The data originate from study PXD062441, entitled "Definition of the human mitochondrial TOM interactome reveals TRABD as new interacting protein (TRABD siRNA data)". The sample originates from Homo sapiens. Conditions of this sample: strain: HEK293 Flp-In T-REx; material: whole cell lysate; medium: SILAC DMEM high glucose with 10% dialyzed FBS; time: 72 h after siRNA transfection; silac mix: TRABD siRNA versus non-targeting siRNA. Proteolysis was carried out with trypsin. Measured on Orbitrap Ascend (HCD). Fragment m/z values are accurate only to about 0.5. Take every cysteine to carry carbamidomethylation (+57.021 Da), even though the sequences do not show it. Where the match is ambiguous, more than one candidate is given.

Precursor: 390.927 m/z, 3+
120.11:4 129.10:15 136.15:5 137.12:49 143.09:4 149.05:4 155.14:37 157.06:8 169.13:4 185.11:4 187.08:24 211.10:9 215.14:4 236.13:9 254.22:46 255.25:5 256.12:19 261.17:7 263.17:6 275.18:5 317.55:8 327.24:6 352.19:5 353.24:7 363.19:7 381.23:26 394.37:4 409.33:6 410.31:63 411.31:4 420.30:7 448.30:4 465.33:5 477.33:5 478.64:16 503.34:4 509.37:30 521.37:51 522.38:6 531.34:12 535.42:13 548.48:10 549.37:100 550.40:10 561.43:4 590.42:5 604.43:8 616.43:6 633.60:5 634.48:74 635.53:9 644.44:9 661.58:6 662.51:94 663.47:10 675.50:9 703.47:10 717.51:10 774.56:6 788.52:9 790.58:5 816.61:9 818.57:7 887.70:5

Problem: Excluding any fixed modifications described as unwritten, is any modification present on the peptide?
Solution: Yes; a heavy SILAC label on R3 and a heavy SILAC label on K11.

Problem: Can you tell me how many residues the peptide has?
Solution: The peptide has 11 residues.

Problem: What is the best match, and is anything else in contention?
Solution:
* TLR(+10.01)PALVGVVK(+8.01) [0.99]

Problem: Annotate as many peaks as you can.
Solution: 137.12 y1-H2O, 155.14 y1, 187.08 a2, 215.14 b2, 236.13 y2-H2O, 254.22 y2, 275.18 b5 2+, 381.23 b3 or b7 2+, 410.31 y4, 411.31 y4 13C, 509.37 y5, 531.34 b5-H2O, 535.42 y10 2+, 549.37 b5, 550.40 b5 13C, 644.44 b6-H2O, 662.51 b6, 663.47 b6 13C, 790.58 y8, 818.57 b8

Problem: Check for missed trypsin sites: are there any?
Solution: No site was missed.

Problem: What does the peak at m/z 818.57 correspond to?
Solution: Assignment for m/z 818.57: b8, i.e. the first 8 residues (TLRPALVG), charge 1+.